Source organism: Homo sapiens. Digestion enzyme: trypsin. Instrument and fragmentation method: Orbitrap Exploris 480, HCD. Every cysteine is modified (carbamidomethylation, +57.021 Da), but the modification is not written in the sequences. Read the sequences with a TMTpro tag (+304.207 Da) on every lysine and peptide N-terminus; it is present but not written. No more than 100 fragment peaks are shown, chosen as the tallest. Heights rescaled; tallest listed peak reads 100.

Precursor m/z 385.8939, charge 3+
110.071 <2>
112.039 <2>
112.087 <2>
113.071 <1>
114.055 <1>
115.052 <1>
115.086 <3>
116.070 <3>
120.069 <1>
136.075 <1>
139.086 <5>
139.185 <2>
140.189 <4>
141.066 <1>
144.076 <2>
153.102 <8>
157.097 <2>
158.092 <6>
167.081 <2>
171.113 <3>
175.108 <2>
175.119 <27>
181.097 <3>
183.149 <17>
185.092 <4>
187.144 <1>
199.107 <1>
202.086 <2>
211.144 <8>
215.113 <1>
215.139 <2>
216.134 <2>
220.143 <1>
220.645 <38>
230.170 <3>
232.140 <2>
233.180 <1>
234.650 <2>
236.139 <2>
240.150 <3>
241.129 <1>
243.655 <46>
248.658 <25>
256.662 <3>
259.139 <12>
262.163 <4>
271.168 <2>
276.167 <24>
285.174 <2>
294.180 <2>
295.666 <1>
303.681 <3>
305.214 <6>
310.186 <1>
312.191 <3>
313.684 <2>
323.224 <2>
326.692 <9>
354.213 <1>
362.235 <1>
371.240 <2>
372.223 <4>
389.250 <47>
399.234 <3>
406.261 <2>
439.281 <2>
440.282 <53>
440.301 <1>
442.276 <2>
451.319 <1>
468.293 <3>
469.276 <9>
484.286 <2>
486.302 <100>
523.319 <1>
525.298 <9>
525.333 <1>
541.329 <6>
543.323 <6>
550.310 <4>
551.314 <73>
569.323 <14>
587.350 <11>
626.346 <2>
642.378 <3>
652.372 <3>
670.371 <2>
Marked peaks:
- y1 +R, 175.119
- y2 +T, 276.167
- y3 +L, 389.250
- y4 +P, 486.302
- y4++, 243.655
- y5 +T, 587.350
- y5++, 294.180
- b2 +YT, 569.323
- b3 +T, 670.371
- y1-NH3, 158.092
- y2-NH3, 259.139
- y3-H2O, 371.240
- y3-NH3, 372.223
- y4-H2O, 468.293
- y4-NH3, 469.276
- y4-H2O++, 234.650
- y5-H2O++, 285.174
- b2-H2O, 551.314
- a1, 440.282
- a2, 541.329
- a3, 642.378
- int TP-CO, 171.113
- int TP-H2O, 181.097
- int PL-CO, 183.149
- int LT-CO, 187.144
- int TP, 199.107
- int PL, 211.144
- int LT, 215.139
- int TPL, 312.191
- Imm-R-NH3, 112.087
- Imm-Y, 136.075
- tag ion, 305.214
Candidate: YTTPLTR - 98%
Mods: only the fixed ones; Error: -1.9 ppm; Intensity explained: 71%; Backbone bonds with an ion: 5 of 6; Organism: Homo sapiens; Order not fixed by the main ion series: Y1-T2